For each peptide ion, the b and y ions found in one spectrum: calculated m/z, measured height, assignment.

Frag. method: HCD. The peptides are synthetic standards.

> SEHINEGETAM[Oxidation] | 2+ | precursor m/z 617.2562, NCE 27
166.053 ... 999 = y1
217.082 ... 13 = b2
237.090 ... 377 = y2
338.138 ... 148 = y3
354.141 ... 104 = b3
384.170 ... 12 = b7^2+
448.691 ... 11 = b8^2+
467.225 ... 125 = b4
499.215 ... 57 = b9^2+
524.202 ... 24 = y5
534.733 ... 16 = b10^2+
581.268 ... 85 = b5
653.245 ... 16 = y6
710.310 ... 142 = b6
767.332 ... 80 = b7
896.374 ... 311 = b8
997.422 ... 252 = b9
1068.459 ... 370 = b10

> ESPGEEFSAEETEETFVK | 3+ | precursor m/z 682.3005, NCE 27
147.113 ... 609 = y1
217.082 ... 375 = b2
427.219 ... 549 = y7^2+
623.340 ... 431 = y5
752.383 ... 534 = y6
853.430 ... 999 = y7
914.910 ... 451 = y16^2+
982.473 ... 528 = y8

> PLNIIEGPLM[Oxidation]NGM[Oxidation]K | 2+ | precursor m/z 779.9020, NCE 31
147.113 ... 192 = y1
211.144 ... 355 = b2
325.187 ... 999 = b3
438.271 ... 516 = b4
465.213 ... 48 = y4
551.355 ... 41 = b5
680.398 ... 62 = b6
822.385 ... 141 = y7
879.406 ... 402 = y8
1008.449 ... 312 = y9
1121.533 ... 280 = y10
1234.617 ... 64 = y11

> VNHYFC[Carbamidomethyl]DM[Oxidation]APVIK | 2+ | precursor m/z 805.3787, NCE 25
147.113 ... 103 = y1
214.119 ... 29 = b2
260.197 ... 113 = y2
351.178 ... 437 = b3
456.318 ... 244 = y4
514.241 ... 254 = b4
527.355 ... 39 = y5
542.205 ... 10 = b8^2+
577.723 ... 47 = b9^2+
626.250 ... 64 = b10^2+
661.309 ... 116 = b5
674.391 ... 104 = y6
675.784 ... 99 = b11^2+
698.823 ... 999 = y11^2+
732.326 ... 35 = b12^2+
755.844 ... 306 = y12^2+
789.417 ... 64 = y7
821.340 ... 43 = b6
936.367 ... 89 = b7
949.448 ... 163 = y8
1083.402 ... 48 = b8
1096.517 ... 484 = y9
1154.439 ... 203 = b9
1251.492 ... 13 = b10
1259.580 ... 419 = y10
1350.561 ... 120 = b11
1396.639 ... 53 = y11
1463.645 ... 80 = b12

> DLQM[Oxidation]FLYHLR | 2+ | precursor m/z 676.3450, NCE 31
175.119 ... 289 = y1
229.118 ... 291 = b2
288.203 ... 300 = y2
351.208 ... 26 = y5^2+
357.177 ... 357 = b3
424.742 ... 31 = y6^2+
425.262 ... 609 = y3
498.260 ... 113 = y7^2+
504.212 ... 275 = b4
562.289 ... 152 = y8^2+
588.325 ... 979 = y4
618.832 ... 91 = y9^2+
651.281 ... 114 = b5
701.409 ... 709 = y5
764.365 ... 55 = b6
848.478 ... 999 = y6
927.428 ... 11 = b7
995.513 ... 574 = y7
1064.487 ... 48 = b8
1123.572 ... 147 = y8
1177.571 ... 16 = b9

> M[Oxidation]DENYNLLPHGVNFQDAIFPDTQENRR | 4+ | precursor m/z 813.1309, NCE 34
175.119 ... 130 = y1
223.135 ... 73 = y3^2+
263.070 ... 497 = b2
331.220 ... 16 = y2
351.686 ... 12 = y5^2+
392.112 ... 247 = b3
402.210 ... 558 = y6^2+
445.263 ... 41 = y3
506.155 ... 105 = b4
508.249 ... 188 = y8^2+
574.306 ... 12 = y4
581.784 ... 164 = y9^2+
638.326 ... 60 = y10^2+
669.218 ... 88 = b5
673.844 ... 440 = y11^2+
702.364 ... 21 = y5
715.347 ... 393 = y18^3+
731.358 ... 170 = y12^2+
747.698 ... 446 = y19^3+
783.261 ... 29 = b6
785.393 ... 84 = y20^3+
795.387 ... 107 = y13^2+
803.412 ... 190 = y6
823.087 ... 23 = y21^3+
861.102 ... 33 = y22^3+
868.921 ... 101 = y14^2+
915.456 ... 61 = y23^3+
918.439 ... 21 = y7
925.943 ... 198 = y15^2+
953.470 ... 40 = y24^3+
975.477 ... 96 = y16^2+
996.485 ... 23 = y25^3+
1003.988 ... 488 = y17^2+
1015.492 ... 55 = y8
1072.517 ... 148 = y18^2+
1121.043 ... 999 = y19^2+
1162.560 ... 28 = y9
1177.585 ... 94 = y20^2+
1234.127 ... 31 = y21^2+
1291.149 ... 27 = y22^2+
1346.681 ... 61 = y11

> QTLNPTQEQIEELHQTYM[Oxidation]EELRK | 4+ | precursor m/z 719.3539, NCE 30
147.113 ... 40 = y1
230.114 ... 359 = b2
303.214 ... 54 = y2
343.198 ... 110 = b3
416.298 ... 154 = y3
450.887 ... 22 = y10^3+
457.241 ... 410 = b4
488.582 ... 35 = y11^3+
543.268 ... 22 = y8^2+
545.341 ... 77 = y4
554.293 ... 36 = b5
574.610 ... 67 = y13^3+
607.298 ... 59 = y9^2+
612.305 ... 117 = y14^3+
655.341 ... 146 = b6
674.383 ... 119 = y5
675.827 ... 310 = y10^2+
732.369 ... 207 = y11^2+
740.692 ... 53 = y17^3+
774.374 ... 82 = y18^3+
783.400 ... 116 = b7
796.891 ... 204 = y12^2+
806.725 ... 999 = y19^3+
821.419 ... 129 = y6
844.739 ... 88 = y20^3+
861.412 ... 954 = y13^2+
895.439 ... 76 = b15^2+
912.442 ... 56 = b8
917.954 ... 618 = y14^2+
981.983 ... 301 = y15^2+
984.482 ... 62 = y7
1040.501 ... 64 = b9
1046.504 ... 416 = y16^2+
1085.530 ... 116 = y8
1110.534 ... 269 = y17^2+
1161.057 ... 119 = y18^2+
1209.584 ... 82 = y19^2+
1213.588 ... 136 = y9
1350.647 ... 43 = y10

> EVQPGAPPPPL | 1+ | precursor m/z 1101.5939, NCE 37
132.102 ... 8 = y1
229.155 ... 481 = y2
326.207 ... 999 = y3
357.177 ... 26 = b3
423.260 ... 708 = y4
454.230 ... 29 = b4
520.313 ... 536 = y5
745.424 ... 20 = y8

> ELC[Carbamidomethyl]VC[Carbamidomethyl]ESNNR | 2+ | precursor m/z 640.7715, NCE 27
175.119 ... 25 = y1
243.134 ... 64 = b2
289.162 ... 36 = y2
390.159 ... 38 = y6^2+
403.165 ... 139 = b3
403.205 ... 31 = y3
439.693 ... 24 = y7^2+
490.237 ... 228 = y4
502.233 ... 19 = b4
519.708 ... 234 = y8^2+
576.250 ... 17 = y9^2+
619.279 ... 251 = y5
662.264 ... 6 = b5
779.310 ... 999 = y6
791.306 ... 2 = b6
878.378 ... 417 = y7
1038.409 ... 291 = y8